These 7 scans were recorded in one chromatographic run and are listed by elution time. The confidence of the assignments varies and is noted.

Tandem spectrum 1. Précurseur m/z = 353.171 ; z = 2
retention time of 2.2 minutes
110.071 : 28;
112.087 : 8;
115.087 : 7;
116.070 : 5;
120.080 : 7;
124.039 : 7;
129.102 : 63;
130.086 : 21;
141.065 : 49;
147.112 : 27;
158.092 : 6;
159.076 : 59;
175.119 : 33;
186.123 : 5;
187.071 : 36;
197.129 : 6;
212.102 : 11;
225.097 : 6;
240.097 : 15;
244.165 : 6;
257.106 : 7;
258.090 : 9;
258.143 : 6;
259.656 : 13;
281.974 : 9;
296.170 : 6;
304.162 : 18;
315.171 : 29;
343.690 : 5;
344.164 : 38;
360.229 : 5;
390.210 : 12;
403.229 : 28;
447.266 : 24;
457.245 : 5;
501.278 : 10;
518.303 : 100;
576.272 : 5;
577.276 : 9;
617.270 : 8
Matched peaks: none
Match: unidentified
Observed mass: 704.327 Da

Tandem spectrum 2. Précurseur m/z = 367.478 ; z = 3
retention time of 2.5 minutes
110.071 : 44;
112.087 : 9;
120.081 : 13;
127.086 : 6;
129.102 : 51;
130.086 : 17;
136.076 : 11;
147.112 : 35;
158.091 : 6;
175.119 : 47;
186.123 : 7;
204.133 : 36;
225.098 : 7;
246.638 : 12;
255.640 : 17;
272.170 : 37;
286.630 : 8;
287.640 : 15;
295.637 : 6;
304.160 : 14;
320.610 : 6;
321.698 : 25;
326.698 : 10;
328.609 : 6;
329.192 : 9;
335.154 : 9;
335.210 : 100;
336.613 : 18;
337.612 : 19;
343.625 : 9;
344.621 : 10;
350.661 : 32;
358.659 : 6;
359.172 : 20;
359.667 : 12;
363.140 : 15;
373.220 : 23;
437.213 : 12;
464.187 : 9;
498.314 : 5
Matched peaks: none
Match: not identified
Observed mass: 1099.412 Da

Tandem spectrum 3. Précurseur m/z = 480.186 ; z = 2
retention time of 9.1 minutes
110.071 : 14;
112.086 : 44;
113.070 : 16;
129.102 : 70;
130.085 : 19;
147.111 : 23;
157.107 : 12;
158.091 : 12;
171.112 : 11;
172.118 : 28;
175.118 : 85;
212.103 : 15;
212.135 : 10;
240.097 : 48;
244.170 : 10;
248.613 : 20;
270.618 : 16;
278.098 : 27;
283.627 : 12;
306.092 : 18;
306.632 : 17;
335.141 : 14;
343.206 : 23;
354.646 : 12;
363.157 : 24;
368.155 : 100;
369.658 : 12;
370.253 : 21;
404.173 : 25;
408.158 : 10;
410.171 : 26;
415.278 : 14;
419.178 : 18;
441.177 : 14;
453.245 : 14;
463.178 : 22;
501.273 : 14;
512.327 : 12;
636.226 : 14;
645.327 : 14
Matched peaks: none
Match: none found
Observed mass: 958.357 Da

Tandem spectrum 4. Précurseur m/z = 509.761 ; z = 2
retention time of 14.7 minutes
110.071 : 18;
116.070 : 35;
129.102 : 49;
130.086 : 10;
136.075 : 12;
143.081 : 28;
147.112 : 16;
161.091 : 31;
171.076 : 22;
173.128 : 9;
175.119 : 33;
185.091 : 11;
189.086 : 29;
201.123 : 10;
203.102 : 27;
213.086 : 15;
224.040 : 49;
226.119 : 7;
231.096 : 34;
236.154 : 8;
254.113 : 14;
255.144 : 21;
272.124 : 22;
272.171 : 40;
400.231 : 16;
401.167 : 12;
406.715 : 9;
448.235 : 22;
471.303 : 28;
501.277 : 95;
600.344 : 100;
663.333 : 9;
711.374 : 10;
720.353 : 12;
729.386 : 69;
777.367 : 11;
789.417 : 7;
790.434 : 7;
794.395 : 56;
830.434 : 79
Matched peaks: none
Match: not identified
Observed mass: 1017.507 Da

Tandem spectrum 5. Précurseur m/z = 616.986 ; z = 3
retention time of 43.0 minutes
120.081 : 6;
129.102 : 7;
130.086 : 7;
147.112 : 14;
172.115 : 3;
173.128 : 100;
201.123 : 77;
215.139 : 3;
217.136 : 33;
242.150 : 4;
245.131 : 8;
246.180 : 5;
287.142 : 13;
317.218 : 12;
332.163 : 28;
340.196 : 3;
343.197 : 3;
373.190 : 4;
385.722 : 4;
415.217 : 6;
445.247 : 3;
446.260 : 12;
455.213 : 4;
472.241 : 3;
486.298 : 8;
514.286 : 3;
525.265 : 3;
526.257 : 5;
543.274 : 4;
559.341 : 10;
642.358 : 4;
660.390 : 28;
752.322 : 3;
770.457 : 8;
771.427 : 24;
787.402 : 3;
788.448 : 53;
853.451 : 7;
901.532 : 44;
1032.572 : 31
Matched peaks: y_1 147.112; y_4 486.298; y_7 853.451; y_1-H2O 129.102; y_1-NH3 130.086; b_7-H2O 752.322; imm F 120.081
Match: HSDELTSLLGYFPNKK
Conf.: 60%
Observed mass: 1847.936 Da
Likely co-fragmented peptide: SLMIQTLEAVK (2+), giving b_2 201.123; y_2 246.180; y_3 317.218; b_3 332.163; b_4 445.247; y_4 446.260; y_5 559.341; y_6 660.390; y_7 788.448; y_8 901.532; y_9 1032.572

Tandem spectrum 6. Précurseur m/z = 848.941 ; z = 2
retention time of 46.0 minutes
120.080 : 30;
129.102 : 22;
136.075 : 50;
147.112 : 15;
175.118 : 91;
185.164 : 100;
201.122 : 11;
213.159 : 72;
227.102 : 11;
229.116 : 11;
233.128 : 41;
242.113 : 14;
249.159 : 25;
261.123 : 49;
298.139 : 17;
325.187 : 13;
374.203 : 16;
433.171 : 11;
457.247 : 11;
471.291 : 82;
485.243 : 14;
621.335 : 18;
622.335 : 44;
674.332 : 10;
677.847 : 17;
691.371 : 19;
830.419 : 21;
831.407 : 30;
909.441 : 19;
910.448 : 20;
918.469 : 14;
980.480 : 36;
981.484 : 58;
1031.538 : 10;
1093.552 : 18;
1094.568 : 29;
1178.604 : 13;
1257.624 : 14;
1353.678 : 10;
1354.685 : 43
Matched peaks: none
Match: no confident match
Observed mass: 1695.867 Da

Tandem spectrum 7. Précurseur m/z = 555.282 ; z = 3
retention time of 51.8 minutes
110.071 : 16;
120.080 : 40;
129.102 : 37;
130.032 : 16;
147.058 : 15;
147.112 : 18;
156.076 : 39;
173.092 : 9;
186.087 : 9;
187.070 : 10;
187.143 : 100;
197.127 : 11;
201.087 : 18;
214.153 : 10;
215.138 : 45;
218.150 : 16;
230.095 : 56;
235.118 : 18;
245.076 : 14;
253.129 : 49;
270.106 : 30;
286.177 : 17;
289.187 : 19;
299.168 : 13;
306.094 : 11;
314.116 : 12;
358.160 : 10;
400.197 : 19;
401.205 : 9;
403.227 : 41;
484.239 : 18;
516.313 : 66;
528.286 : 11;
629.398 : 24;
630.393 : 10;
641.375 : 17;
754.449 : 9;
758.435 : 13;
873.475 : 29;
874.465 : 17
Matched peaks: none
Match: unassigned
Observed mass: 1662.824 Da

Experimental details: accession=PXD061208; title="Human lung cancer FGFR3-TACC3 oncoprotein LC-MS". The biological material was derived from Homo sapiens. The sample: strain: A549; material: cell lysate immunoprecipitate; genotype: FGFR3 overexpression; extract: anti-FLAG immunoprecipitation. Digestion: trypsin. The measurements used Orbitrap Exploris 480 as the mass spectrometer and HCD for fragmentation.